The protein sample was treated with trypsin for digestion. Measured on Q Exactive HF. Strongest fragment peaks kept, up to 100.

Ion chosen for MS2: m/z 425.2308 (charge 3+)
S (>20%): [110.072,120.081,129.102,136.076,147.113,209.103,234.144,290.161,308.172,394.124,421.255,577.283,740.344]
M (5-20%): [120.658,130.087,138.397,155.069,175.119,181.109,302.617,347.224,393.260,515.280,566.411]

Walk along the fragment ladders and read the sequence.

Precursor record: m/z 425.2308 | charge 3+ | neutral mass 1272.671 Da.

y ions: C-terminus first, starting mass water plus a proton (19.018):
y1 147.113: +128.095 = K
y2 234.144: +87.031 = S
y3 347.224: +113.080 = L/I
y5 577.283: +230.059 = a gap consistent with D + D
y6 740.344: +163.061 = Y
The last y ion falls 533.33 short of MH+, which corresponds to residues left unassigned

b series read N-terminus first; origin at a proton (1.007):
b2 209.103: +208.096 = a gap that fits A + H (order open)
b3 308.172: +99.069 = V
b4 421.255: +113.083 = L/I

The complement of y 740.344 lies 113.09 from b 421.255: L/I

What the steps support is [208.096]VLLY[230.059]LSK; they leave the rest open. Each L may be isoleucine.

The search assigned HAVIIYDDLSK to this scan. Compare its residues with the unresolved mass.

208.096 = HA (calculated 208.096)
230.059 = DD (calculated 230.054)
Its calculated mass is 1272.671 Da, and the precursor gives 1272.671.

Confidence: firm, 99%
Explained peaks: [(147.113, "y1"), (234.144, "y2"), (347.224, "y3"), (577.283, "y5"), (740.344, "y6"), (209.103, "b2"), (308.172, "b3"), (421.255, "b4"), (129.102, "y1-H2O"), (130.087, "y1-NH3"), (290.161, "b3-H2O"), (181.109, "a2"), (393.260, "a4"), (394.124, "internal-YDD"), (110.072, "imm H"), (136.076, "imm Y")]